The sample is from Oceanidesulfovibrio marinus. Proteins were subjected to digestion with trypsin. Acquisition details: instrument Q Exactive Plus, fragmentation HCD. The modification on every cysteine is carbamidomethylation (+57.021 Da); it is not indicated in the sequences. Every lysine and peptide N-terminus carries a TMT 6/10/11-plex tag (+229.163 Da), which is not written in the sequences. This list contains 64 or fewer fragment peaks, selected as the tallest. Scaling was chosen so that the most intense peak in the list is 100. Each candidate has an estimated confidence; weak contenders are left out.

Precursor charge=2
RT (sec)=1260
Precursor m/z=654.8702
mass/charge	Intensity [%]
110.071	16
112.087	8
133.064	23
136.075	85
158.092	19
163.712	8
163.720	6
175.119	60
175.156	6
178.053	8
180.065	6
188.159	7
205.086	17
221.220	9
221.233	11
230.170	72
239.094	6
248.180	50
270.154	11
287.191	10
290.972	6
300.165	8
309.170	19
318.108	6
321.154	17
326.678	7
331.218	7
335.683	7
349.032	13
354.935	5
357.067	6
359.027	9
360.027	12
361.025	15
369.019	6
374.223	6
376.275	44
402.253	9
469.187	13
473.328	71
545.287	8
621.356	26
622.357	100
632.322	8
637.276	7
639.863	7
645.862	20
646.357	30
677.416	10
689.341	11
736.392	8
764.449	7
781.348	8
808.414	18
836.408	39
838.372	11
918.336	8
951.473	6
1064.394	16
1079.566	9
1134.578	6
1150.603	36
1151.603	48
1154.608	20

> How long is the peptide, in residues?
The peptide has 9 residues.

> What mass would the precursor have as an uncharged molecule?
Multiplying (m/z − 1.00728) by 2 gives a neutral mass of 1307.726 Da.

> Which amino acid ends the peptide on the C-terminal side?
Lysine, i.e. K.

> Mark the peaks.
230.170 is intact tag, 287.191 is b(1), 374.223 is b(2), 376.275 is y(1), 473.328 is y(2), 545.287 is b(4), 632.322 is b(5), 645.862 is parent-H2O^2, 646.357 is parent-NH3^2, 677.416 is y(4), 689.341 is b(6), 764.449 is y(5), 808.414 is a(7), 836.408 is b(7)

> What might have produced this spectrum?
GSGNSGFPK (near certain)

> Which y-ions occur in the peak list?
y1, y2, y4 and y5.

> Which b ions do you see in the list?
b1, b2, b4, b5, b6 and b7.

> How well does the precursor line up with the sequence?
Theoretical m/z 654.8692; mass error +1.5 ppm.